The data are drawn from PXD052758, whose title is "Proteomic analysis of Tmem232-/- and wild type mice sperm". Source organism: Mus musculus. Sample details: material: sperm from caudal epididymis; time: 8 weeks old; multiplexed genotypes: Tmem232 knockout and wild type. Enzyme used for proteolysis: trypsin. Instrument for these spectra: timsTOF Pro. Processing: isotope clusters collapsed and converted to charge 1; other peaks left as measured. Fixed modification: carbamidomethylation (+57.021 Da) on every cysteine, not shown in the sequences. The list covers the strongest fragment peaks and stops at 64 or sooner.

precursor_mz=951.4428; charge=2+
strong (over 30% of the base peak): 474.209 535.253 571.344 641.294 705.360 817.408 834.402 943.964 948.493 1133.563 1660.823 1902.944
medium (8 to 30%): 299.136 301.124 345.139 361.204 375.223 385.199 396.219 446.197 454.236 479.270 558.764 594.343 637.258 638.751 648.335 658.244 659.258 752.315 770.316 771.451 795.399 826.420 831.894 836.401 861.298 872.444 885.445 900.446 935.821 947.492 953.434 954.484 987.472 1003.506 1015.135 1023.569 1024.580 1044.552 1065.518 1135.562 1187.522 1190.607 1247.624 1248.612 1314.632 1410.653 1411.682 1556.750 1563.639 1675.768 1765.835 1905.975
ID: ENTFYNWLEGLCVEK (prob. 0.99)
Elemental formula: C86H124N20O27S
Theoretical neutral mass: 1900.8666 Da
Error: +2.4 ppm
Matched intensity: 23%
Protein match: ERO1-like protein alpha (Ero1a, Q8R180)
Position in protein: 226-240
Matched peaks:
m/z 705.36: y6
m/z 1133.56: y9
m/z 834.40: y7
m/z 535.25: y4
m/z 947.49: y8
m/z 1410.65: y11
m/z 1247.62: y10
m/z 345.14: b3
m/z 648.34: y5
m/z 375.22: y3
m/z 637.26: b5-H2O
m/z 558.76: y9-NH3++